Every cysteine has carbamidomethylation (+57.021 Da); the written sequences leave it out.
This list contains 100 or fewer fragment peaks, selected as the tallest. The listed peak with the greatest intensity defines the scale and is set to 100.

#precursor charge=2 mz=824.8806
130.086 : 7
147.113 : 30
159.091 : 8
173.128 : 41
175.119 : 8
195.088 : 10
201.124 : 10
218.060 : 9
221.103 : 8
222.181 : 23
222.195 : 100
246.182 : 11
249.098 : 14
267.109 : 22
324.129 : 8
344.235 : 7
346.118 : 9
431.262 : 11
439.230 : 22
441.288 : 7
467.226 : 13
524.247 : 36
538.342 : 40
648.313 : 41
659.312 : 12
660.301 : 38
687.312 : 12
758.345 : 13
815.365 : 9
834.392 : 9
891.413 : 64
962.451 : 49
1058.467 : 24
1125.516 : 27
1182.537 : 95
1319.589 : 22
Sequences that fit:
#1 SLEHGYAGWGCGQVK: 99%
Molecular formula: C72H105N21O22S | Calculated mass: 1647.7464 Da | Precursor error: +0.2 ppm | Matched intensity: 78% | Bonds covered: 12 of 14 | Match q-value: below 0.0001 | Source protein: Carbamoyl-phosphate synthase large chain (KK1_014037, A0A151SV23) | Position in protein: 390-404 | Taxon: Cajanus cajan
Ions assigned:
ion	m/z
y1-NH3	130.086
y1	147.113
immonium W	159.091
a2	173.128
int(HG)	195.088
b2	201.124
int(GC)	218.060
y2	246.182
int(EH-H2O)	249.098
int(EH)	267.109
int(EHG)	324.129
int(CGQ)	346.118
y4	431.262
a4	439.230
b4	467.226
b5	524.247
y6	648.313
a6	659.312
y12^2+	660.301
b6	687.312
b7	758.345
b8	815.365
y7	834.392
y8	891.413
y9	962.451
b10	1058.467
y10	1125.516
y11	1182.537
y12	1319.589

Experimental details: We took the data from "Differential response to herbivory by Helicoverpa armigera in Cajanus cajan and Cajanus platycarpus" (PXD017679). Derived from Cajanus cajan. Sample conditions: material: leaf. The protein sample was treated with trypsin for digestion. The data come from Q Exactive HF.